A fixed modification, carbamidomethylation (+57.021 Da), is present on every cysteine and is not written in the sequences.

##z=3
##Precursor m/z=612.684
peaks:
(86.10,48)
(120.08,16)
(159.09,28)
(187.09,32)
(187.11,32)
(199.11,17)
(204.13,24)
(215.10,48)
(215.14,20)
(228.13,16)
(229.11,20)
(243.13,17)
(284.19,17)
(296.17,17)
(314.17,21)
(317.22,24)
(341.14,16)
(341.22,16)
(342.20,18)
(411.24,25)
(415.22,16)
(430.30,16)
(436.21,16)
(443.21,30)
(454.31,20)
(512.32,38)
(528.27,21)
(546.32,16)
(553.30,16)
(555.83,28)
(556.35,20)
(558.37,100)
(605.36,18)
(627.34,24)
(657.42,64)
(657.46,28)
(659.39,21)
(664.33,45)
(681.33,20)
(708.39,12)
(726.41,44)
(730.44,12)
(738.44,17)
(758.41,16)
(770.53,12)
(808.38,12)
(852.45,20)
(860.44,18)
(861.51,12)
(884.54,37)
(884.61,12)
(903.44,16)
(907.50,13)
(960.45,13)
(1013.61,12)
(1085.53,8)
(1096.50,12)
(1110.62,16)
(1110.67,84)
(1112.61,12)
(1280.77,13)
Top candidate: DVVEIAVPENLVGAILGK
Estimated confidence: very strong, 99%
Mods: none | Chemical formula: C83H142N20O26 | Matched intensity: 50% | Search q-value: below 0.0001 | From protein: RNA-binding protein Nova-1 (NOVA1, P51513) | Position in protein: 422-439
Annotated peaks: Imm-L/I 86.10 | y(2) 204.13 | b(2) 215.10 | b(3) 314.17 | y(3) 317.22 | int. PEN 341.14 | int. LVGA 341.22 | int. VEI 342.20 | a(4) 415.22 | y(4) 430.30 | b(4) 443.21 | y(11)^2 555.83 | y(6) 558.37 | y(12)^2 605.36 | b(6) 627.34 | y(7) 657.42 | b(7)-H2O 708.39 | b(7) 726.41 | y(8) 770.53 | y(9) 884.54 | y(10) 1013.61 | y(11) 1110.67 | y(13) 1280.77

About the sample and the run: Biological source: Homo sapiens. The proteins were cleaved with trypsin. Recorded on TripleTOF 5600.